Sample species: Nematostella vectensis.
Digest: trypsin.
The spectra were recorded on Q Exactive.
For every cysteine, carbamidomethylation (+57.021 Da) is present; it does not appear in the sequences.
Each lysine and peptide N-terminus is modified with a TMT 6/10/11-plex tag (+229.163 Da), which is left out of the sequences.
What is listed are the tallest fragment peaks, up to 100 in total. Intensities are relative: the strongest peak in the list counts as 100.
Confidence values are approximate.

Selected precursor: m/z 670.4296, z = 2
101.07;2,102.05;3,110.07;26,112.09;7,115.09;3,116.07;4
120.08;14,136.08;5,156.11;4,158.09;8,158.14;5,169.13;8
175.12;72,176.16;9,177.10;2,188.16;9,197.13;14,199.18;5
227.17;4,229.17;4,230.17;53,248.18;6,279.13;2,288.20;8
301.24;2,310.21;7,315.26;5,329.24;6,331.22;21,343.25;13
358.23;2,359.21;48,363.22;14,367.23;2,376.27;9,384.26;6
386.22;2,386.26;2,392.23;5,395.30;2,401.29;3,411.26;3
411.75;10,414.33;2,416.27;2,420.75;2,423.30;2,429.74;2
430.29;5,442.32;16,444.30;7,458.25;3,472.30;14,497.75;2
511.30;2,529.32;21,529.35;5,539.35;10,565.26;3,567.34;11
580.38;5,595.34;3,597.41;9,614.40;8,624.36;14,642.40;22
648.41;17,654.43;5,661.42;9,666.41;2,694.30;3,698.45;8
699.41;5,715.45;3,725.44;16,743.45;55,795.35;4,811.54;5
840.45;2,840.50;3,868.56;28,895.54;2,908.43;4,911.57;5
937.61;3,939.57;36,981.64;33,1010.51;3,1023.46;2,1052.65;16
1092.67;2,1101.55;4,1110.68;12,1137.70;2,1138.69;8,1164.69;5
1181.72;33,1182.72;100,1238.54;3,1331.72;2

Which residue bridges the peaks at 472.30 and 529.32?
Observed 57.02, residue mass 57.02, matched to glycine (G).

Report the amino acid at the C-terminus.
Arginine, written R.

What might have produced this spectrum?
  ELGITPVIIR - firm, 99%

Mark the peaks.
102.05 → Imm-E
112.09 → Imm-R-NH3
158.09 → y1-NH3
169.13 → PV-CO internal
175.12 → y1
197.13 → PV internal
199.18 → II-CO internal
227.17 → II internal
230.17 → tag ion
288.20 → y2
310.21 → PVI internal
331.22 → a1
359.21 → b1
384.26 → y3-NH3
401.29 → y3
411.26 → ITPV internal
423.30 → PVII internal
444.30 → a2
472.30 → b2
511.30 → b3-H2O
529.32 → b3
580.38 → y5-NH3
597.41 → y5
614.40 → a4
642.40 → b4
661.42 → precursor-H2O++
698.45 → y6
715.45 → a5
725.44 → b5-H2O
743.45 → b5
811.54 → y7
840.50 → b6
868.56 → y8
911.57 → a7
939.57 → b7
981.64 → y9
1052.65 → b8

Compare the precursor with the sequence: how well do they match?
The calculated m/z is 670.4292, so the error is +0.6 ppm.

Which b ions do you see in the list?
b1, b2, b3, b4, b5, b6, b7 and b8.